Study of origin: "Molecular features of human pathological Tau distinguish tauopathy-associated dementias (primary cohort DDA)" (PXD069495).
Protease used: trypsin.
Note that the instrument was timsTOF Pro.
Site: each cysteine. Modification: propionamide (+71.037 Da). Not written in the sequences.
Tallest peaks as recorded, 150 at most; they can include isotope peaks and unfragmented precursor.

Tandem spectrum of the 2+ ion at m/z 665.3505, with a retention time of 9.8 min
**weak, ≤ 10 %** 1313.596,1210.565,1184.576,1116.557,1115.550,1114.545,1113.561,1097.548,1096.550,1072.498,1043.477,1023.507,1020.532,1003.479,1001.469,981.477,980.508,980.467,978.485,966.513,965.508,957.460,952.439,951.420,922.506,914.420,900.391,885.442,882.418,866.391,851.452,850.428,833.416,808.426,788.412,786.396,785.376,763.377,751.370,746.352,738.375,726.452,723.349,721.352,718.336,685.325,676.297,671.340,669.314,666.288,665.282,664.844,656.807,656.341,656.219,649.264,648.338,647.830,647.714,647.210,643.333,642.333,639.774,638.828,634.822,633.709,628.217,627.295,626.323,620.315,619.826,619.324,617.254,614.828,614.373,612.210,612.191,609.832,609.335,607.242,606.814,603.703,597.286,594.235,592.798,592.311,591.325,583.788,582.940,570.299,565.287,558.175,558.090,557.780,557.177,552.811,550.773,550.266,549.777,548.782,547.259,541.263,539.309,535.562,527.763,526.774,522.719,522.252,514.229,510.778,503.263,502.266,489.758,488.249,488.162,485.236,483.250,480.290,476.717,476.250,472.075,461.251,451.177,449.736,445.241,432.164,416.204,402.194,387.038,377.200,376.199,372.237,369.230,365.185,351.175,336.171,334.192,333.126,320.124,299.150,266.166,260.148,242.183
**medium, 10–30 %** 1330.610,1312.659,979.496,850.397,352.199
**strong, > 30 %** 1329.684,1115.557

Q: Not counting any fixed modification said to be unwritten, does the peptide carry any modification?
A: No.

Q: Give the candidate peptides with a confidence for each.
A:
* TLHKEELNMSK - 99%

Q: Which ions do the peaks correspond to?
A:
b_3-H2O 334.192
b_3 352.199
y_3 365.185
b_4 480.290
b_8²⁺ 483.250
y_8²⁺ 489.758
b_9²⁺ 548.782
b_10-NH3²⁺ 583.788
b_5-H2O 591.325
y_5 592.311
b_5 609.335
y_10²⁺ 614.828
p-H2O²⁺ 656.341
y_6 721.352
b_6 738.375
y_7 850.397
b_7 851.452
b_8 965.508
y_8 978.485
b_9 1096.550
y_9-H2O 1097.548
y_9 1115.550
p 1329.684

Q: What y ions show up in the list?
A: y3, y5, y6, y7, y8, y9 and y10.